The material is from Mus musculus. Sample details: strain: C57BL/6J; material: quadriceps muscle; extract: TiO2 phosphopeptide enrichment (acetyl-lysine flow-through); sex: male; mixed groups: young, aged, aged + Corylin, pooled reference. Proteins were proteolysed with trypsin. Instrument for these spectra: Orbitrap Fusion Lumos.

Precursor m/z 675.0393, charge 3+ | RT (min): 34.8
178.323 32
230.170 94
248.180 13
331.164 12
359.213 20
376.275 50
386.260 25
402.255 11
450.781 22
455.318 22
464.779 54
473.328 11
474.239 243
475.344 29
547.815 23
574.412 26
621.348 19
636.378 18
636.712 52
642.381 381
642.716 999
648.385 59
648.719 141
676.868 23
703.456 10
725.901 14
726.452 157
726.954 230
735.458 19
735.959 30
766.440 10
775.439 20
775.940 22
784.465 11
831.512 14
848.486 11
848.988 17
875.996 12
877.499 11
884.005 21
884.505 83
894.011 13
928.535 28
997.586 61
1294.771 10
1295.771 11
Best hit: [TMT6plex]-EDPK[TMT6plex]PS[Phospho]QEVVK[TMT6plex]
Confidence: confident, 99%
Monoisotopic mass: 2022.1007 Da | Precursor error: -2.3 ppm | Bond coverage: 8 of 10 | Protein match: Histone-lysine N-methyltransferase Smyd1 (Smyd1, P97443) | Protein positions: 293-303 | Protein's organism: Mus musculus | Observed mass: 2022.096 Da | Residues the ladder does not order: P3-K4, P5-S6
Ion assignments:
- 230.170: whole tag
- 359.213: b1
- 376.275: y1
- 464.779: b4++
- 474.239: b2
- 475.344: y2
- 547.815: b6-H3PO4++
- 574.412: y3
- 642.381: prec-H3PO4+++
- 703.456: y4
- 725.901: b9-H3PO4++
- 726.452: y9-H3PO4++
- 726.954: y9-H3PO4++ isotope
- 766.440: y9-H2O++
- 775.439: y9++
- 775.940: y9++ isotope
- 831.512: y5
- 997.586: y7-H3PO4